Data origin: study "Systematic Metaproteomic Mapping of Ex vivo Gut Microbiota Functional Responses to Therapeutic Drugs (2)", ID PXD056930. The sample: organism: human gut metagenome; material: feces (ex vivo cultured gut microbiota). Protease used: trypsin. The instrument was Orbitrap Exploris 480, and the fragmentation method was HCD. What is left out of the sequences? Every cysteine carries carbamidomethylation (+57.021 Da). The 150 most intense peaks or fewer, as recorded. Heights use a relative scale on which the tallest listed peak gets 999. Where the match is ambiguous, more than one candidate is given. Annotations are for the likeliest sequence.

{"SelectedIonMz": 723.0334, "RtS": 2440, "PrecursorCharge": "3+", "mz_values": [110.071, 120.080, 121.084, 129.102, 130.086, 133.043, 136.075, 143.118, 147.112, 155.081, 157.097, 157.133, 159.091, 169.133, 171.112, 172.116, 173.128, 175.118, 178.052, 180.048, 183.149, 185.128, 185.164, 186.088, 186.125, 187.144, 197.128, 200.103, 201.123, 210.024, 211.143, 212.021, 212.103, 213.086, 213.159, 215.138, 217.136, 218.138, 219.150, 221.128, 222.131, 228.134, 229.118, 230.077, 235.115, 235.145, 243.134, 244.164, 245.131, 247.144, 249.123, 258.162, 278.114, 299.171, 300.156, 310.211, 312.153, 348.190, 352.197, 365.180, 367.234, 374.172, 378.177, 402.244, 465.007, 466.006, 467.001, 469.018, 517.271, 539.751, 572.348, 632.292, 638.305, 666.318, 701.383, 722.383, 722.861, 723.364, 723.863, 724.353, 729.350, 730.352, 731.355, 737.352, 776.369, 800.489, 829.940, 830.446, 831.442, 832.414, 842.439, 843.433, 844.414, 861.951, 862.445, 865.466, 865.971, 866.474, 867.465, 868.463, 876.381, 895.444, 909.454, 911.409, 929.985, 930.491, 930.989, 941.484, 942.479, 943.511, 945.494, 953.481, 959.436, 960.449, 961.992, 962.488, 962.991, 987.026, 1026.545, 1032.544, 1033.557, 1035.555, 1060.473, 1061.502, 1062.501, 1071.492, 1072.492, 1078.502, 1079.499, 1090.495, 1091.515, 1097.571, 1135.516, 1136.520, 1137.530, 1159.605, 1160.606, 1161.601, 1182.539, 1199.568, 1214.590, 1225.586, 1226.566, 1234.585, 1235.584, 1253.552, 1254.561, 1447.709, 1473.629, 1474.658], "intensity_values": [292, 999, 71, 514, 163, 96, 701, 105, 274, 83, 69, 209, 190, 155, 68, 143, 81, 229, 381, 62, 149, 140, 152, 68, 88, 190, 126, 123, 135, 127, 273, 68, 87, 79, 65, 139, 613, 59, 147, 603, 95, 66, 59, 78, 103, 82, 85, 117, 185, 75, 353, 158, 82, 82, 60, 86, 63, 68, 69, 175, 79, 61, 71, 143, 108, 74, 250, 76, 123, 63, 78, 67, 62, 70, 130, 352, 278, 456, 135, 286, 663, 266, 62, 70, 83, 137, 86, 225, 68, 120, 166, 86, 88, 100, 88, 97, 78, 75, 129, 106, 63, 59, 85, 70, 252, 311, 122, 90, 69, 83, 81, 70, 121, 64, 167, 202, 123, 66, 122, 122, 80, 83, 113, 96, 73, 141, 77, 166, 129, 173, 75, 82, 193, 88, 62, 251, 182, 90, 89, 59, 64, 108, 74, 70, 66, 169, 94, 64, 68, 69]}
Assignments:
- y1, 175.12
- a2, 217.14
- a2 M+1, 218.14
- b2, 245.13
- b3, 374.17
- y3, 402.24
- y5, 572.35
- y6, 701.38
- y7, 830.45
- y7 M+1, 831.44
- y15^2+, 861.95
- y15^2+ M+1, 862.45
- b8, 909.45
- y17-CH4SO^2+, 929.99
- y17-CH4SO^2+ M+1, 930.49
- y17-CH4SO^2+ M+2, 930.99
- y8, 943.51
- y17-NH3^2+, 953.48
- y17^2+, 961.99
- y17^2+ M+1, 962.49
- y17^2+ M+2, 962.99
Likeliest peptide: MIEAPRPNPAM(+15.99)IEEGLLNR (0.90)
Error: -6.5 ppm
Matched intensity: 16%
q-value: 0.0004
Stretches of unproven order: M1-I2, P5-N8, P9-M11, G15-L16, L17-N18